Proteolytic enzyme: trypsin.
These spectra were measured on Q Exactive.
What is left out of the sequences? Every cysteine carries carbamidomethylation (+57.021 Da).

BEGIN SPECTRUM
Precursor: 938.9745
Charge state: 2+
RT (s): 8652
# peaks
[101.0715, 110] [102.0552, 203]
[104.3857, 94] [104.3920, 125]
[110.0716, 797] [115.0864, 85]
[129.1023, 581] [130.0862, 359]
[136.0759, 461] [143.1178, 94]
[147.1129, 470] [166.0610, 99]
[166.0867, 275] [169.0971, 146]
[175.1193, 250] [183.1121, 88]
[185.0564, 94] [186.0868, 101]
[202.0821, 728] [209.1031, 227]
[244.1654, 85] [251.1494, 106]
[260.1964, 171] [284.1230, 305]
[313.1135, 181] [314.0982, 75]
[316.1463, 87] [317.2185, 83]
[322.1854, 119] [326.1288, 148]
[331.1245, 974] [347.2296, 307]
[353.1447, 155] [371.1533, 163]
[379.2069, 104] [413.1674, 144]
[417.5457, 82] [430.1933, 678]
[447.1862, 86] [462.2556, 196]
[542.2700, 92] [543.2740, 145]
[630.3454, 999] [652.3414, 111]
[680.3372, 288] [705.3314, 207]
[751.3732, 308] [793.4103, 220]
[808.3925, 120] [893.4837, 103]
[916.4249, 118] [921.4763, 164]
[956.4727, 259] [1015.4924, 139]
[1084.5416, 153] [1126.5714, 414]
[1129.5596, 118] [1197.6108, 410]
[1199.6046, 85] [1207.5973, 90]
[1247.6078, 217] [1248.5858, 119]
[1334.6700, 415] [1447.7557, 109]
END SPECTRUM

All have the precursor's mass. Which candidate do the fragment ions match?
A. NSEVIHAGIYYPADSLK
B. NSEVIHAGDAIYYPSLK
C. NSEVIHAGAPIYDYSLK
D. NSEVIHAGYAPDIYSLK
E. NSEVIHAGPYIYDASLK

Which one? A, NSEVIHAGIYYPADSLK. Looking at matched b and y ions, we get 21 for A, 14 for B, 14 for C, 14 for D and 14 for E.

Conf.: 99%
Explained peaks:
E immonium: 102.0552
H immonium: 110.0716
y1-H2O: 129.1023
y1-NH3: 130.0862
Y immonium: 136.0759
y1: 147.1129
internal PA: 169.0971
b2-NH3: 185.0564
b2: 202.0821
internal HA: 209.1031
internal IH: 251.1494
y2: 260.1964
internal PAD: 284.1230
b3-H2O: 313.1135
b3-NH3: 314.0982
internal IHA: 322.1854
b3: 331.1245
y3: 347.2296
internal PADS: 371.1533
internal IHAG: 379.2069
b4-NH3: 413.1674
b4: 430.1933
internal YPAD: 447.1862
y4: 462.2556
b5: 543.2740
y6: 630.3454
a6: 652.3414
b6: 680.3372
b7: 751.3732
y7: 793.4103
b8: 808.3925
a9: 893.4837
b9: 921.4763
y8: 956.4727
b10: 1084.5416
y10: 1126.5714
y11: 1197.6108
b11: 1247.6078
y12: 1334.6700
y13: 1447.7557